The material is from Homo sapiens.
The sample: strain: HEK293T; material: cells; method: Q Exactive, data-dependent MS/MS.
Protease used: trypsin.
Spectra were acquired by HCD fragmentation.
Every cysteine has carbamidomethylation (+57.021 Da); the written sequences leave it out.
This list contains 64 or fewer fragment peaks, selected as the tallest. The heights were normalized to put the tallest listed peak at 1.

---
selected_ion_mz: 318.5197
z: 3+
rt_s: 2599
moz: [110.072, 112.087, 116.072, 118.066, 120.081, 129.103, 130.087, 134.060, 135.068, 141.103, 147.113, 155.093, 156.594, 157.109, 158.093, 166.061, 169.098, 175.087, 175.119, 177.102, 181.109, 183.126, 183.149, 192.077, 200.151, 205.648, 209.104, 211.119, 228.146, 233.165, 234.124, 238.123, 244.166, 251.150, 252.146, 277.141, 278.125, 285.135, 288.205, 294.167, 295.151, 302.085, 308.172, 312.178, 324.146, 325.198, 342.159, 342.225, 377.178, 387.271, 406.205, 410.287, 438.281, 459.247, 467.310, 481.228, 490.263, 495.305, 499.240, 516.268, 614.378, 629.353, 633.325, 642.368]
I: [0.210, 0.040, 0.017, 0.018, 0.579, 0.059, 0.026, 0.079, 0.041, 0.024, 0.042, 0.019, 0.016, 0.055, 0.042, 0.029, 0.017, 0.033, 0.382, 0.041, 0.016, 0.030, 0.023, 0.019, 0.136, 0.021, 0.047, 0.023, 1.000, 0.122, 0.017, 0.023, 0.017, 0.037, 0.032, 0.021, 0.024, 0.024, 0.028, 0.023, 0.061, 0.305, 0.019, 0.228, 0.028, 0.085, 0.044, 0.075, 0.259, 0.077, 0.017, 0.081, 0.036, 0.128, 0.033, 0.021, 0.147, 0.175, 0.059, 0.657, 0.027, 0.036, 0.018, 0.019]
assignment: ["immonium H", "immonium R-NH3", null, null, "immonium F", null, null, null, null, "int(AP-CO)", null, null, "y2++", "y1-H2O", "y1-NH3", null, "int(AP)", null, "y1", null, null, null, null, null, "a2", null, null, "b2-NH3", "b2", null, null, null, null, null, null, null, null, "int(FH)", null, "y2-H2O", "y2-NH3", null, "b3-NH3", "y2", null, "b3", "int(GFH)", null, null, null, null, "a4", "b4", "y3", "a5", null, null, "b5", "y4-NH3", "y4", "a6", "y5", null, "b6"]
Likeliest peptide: RAPIGFHR (confident)
Elemental formula: C43H68N16O9
Error: +1.8 ppm
Matched intensity: 70%
Source protein: Spermatogenesis-defective protein 39 homolog (VIPAS39, Q9H9C1)
Residues: 402-409
Taxon: Homo sapiens
Observed mass: 952.537 Da
Stretches of unproven order: R1-A2